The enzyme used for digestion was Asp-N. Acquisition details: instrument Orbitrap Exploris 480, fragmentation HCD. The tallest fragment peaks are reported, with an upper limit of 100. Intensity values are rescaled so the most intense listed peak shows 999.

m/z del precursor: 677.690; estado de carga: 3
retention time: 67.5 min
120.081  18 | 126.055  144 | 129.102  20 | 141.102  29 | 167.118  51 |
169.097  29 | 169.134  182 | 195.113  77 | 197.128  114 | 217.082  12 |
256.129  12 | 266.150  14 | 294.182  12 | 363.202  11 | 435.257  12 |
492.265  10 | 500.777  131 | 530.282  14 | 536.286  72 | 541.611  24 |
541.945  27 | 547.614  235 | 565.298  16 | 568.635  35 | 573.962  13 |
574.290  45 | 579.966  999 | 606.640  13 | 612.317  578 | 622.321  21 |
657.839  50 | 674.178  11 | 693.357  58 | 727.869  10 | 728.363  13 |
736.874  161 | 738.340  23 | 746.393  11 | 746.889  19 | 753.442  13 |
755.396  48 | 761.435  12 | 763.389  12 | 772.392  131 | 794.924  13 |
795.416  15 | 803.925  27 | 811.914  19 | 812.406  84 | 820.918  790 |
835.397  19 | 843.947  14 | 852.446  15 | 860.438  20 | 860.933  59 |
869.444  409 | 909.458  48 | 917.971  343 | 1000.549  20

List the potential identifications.
1. PVPPPASAANEPNAKRQRM (firm, 99%)

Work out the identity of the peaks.
y16+++ (579.97); y15++ (820.92); y17+++ (612.32); y16++ (869.44); y17++ (917.97); a2 (169.13); y13++ (736.87); y8++ (500.78); y14++ (772.39); b2 (197.13); y15-NH3++ (812.41); PP internal (195.11); y16-NH3++ (860.93); y12++ (693.36); PP-CO internal (167.12); y11++ (657.84); y17-NH3++ (909.46); PA internal (169.10); PA-CO internal (141.10); y10++ (622.32); y8 (1000.55); y16-H2O++ (860.44); y15-H2O++ (811.91); y9++ (565.30); PPA internal (266.15); y13-NH3++ (728.36); PAS internal (256.13); y14-H2O++ (763.39); b3 (294.18); PPPA internal (363.20); y13-H2O++ (727.87); y8-NH3++ (492.27)